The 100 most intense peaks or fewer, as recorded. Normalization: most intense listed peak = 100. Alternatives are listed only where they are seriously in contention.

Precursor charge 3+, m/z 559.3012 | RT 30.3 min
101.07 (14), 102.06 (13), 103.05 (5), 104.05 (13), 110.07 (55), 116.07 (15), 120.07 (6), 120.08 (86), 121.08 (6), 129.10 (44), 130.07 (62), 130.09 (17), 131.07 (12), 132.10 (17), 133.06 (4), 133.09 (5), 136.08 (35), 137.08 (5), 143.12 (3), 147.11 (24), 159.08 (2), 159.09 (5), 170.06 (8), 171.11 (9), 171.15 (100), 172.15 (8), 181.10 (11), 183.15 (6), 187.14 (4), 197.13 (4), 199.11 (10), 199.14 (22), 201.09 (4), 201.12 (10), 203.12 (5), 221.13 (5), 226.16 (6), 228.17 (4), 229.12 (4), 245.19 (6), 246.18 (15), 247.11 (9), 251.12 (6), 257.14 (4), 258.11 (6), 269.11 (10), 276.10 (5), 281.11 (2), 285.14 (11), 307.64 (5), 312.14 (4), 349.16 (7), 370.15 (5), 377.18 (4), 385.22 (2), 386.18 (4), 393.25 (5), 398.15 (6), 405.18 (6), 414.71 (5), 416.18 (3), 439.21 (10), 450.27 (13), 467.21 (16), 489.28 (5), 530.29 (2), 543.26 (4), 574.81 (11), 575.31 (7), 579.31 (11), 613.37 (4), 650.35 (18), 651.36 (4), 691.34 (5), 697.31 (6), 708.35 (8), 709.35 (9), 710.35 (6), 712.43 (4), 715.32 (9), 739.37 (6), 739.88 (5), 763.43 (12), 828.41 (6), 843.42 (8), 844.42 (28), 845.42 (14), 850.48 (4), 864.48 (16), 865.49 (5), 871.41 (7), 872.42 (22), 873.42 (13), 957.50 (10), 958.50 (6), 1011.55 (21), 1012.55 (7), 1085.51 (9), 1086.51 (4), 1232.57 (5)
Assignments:
| m/z | ion |
|---|---|
| 147.11 | y1 +K |
| 246.18 | y2 +V |
| 393.25 | y3 +F |
| 197.13 | y3++ |
| 450.27 | y4 +G |
| 579.31 | y5 +E |
| 650.35 | y6 +A |
| 763.43 | y7 +I |
| 864.48 | y8 +T |
| 1011.55 | y9 +F |
| 574.81 | y10++ +H |
| 739.37 | y13++ +PTM |
| 199.14 | b2 +VV |
| 129.10 | y1-H2O |
| 130.09 | y1-NH3 |
| 228.17 | y2-H2O |
| 171.15 | a2 |
| 171.11 | internal-PT-CO |
| 181.10 | internal-PT-H2O |
| 199.11 | internal-PT |
| 201.09 | internal-AE |
| 257.14 | internal-HF-CO |
| 258.11 | internal-AEG |
| 269.11 | internal-MH |
| 285.14 | internal-HF |
| 370.15 | internal-TMH |
| 386.18 | internal-HFT |
| 405.18 | internal-AEGF |
| 416.18 | internal-MHF |
| 467.21 | internal-PTMH |
| 715.32 | internal-PTMHFT |
| 102.06 | imm. E |
| 104.05 | imm. M |
| 110.07 | imm. H |
| 120.08 | imm. F |
| 121.08 | imm. F 13C |
| 172.15 | a2 13C |
| 575.31 | y10++ 13C |
| 651.36 | y6 13C |
| 739.88 | y13++ 13C |
| 865.49 | y8 13C |
| 1012.55 | y9 13C |
Match: VVPTMHFTIAEGFVK - 0.99
PTMs: none
Theoretical neutral mass: 1674.8803 Da
Backbone bonds with an ion: 11 of 14
Species: Homo sapiens
Observed mass: 1674.882 Da

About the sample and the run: Species sampled: Homo sapiens. Fragmentation technique: HCD.